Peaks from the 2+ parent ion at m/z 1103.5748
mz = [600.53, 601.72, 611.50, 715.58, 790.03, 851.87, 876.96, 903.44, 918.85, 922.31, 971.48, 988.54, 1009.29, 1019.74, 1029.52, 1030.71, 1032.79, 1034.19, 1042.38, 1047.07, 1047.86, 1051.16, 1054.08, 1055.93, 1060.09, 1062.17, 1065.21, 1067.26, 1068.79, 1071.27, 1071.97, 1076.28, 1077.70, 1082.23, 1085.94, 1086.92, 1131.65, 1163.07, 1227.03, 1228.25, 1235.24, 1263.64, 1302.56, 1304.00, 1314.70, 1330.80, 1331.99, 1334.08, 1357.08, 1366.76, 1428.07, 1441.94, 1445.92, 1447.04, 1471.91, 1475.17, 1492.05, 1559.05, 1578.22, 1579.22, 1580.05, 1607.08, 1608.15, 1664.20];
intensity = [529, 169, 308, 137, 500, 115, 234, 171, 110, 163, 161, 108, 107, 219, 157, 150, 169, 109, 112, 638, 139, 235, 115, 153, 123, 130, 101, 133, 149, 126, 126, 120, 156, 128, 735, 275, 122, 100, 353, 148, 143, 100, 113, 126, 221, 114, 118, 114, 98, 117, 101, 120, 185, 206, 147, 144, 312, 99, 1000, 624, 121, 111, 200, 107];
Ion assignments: {"y5": 600.53, "b14": 1492.05, "b8": 876.96, "y13 M+1": 1447.04, "y13": 1445.92, "y5 M+1": 601.72, "y9": 1029.52, "y6": 715.58, "y12 M+1": 1331.99, "y12": 1330.80, "b15": 1607.08, "y14": 1559.05}
Candidates, best first: {"NPPILLLDEATSNLDPQAER": "90%"}

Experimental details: Species of origin: Selaginella moellendorffii. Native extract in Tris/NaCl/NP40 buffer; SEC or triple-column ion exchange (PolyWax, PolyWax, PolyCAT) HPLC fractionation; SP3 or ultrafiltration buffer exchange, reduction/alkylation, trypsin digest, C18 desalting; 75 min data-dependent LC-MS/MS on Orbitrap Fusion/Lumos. Experimental condition: run type: fraction series; material: green tissue; extract: native protein extract, size exclusion chromatography; fraction: SEC fraction 03. Enzyme: trypsin. Tandem mass spectra were obtained on Orbitrap Fusion Lumos. The fragment scans are low resolution (about ±0.5 m/z).